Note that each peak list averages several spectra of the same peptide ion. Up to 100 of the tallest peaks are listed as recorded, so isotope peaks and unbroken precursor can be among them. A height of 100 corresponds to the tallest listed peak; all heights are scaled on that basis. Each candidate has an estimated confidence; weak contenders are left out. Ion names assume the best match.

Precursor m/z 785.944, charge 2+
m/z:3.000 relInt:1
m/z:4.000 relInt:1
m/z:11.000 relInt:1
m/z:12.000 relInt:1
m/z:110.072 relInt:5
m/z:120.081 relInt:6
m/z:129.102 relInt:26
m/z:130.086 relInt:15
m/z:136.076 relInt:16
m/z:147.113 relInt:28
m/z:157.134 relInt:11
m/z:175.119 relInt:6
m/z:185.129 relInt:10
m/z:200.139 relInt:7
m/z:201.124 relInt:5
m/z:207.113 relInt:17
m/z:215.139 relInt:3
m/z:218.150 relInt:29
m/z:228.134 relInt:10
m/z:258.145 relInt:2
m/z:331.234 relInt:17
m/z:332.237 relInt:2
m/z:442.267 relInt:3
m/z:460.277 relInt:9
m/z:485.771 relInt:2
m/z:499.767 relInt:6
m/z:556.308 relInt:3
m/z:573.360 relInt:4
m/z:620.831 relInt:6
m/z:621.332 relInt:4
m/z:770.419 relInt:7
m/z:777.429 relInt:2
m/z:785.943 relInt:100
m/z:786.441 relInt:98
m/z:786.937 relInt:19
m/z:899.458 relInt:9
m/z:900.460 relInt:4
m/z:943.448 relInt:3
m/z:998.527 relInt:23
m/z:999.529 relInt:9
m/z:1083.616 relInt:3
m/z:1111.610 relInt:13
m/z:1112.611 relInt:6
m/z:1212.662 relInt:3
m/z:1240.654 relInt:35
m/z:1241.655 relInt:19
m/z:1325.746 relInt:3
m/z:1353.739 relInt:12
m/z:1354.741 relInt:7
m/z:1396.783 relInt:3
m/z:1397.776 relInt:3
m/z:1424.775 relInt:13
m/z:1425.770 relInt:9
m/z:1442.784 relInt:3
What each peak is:
147.113  y1
218.150  y2
331.234  y3
460.277  y4
573.360  y5
185.129  b2
442.267  b5
770.419  b8
899.458  b9
998.527  b10
499.767  b10++
1111.610  b11
556.308  b11++
1240.654  b12
620.831  b12++
1353.739  b13
1424.775  b14
129.102  y1-H2O
130.086  y1-NH3
200.139  y2-H2O
201.124  y2-NH3
157.134  a2
1083.616  a11
1212.662  a12
1325.746  a13
1396.783  a14
777.429  p-NH3++
785.943  p++
258.145  internal-ISG
332.237  y3 isotope
621.332  b12++ isotope
786.441  p++ isotope
786.937  p++ 2nd isotope
900.460  b9 isotope
999.529  b10 isotope
1112.611  b11 isotope
1241.655  b12 isotope
1354.741  b13 isotope
1397.776  a14 isotope
1425.770  b14 isotope
Suggested sequence: AIISGRGDEVIELAK
ID confidence: 0.99
Modifications: none
Molecular formula: C68H119N19O23
Theoretical neutral mass: 1569.8726 Da
Cleavages seen: 9 of 14
Protein: Pyruvate dehydrogenase [ubiquinone] (poxB, P07003)
Protein positions: 553-567
Organism: Escherichia coli

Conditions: Sample organism: Escherichia coli. For these spectra the fragmentation method was HCD.